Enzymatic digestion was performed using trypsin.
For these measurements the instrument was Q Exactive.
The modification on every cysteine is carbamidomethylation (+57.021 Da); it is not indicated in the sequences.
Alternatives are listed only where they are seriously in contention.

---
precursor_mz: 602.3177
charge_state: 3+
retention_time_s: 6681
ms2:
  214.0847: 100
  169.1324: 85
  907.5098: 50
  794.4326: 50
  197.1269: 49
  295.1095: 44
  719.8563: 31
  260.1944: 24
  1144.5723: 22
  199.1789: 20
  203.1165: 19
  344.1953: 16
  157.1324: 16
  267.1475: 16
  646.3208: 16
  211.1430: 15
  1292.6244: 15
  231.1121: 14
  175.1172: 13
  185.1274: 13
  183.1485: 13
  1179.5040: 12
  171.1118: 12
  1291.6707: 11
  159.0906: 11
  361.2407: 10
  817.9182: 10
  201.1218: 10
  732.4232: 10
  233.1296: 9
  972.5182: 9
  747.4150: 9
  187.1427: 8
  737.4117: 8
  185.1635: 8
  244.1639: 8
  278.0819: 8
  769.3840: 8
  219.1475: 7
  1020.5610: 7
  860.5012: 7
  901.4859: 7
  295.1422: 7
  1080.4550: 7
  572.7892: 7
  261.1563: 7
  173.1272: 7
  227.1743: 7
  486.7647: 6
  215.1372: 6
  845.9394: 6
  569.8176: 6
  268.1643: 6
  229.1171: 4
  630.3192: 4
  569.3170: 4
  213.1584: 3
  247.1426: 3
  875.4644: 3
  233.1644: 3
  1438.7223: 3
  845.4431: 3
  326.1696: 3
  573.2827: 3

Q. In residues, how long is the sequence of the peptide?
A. The peptide has 16 residues.

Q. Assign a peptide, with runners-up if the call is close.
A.
#1 GLPVFFGDACRPEVLK (99%)

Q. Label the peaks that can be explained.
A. b2 (171.1118), y2 (260.1944), b3 (268.1643), y8++ (486.7647), y10++ (572.7892), y11++ (646.3208), y12++ (719.8563), y13++ (769.3840), y14++ (817.9182), y7 (901.4859), y8 (972.5182), y10 (1144.5723)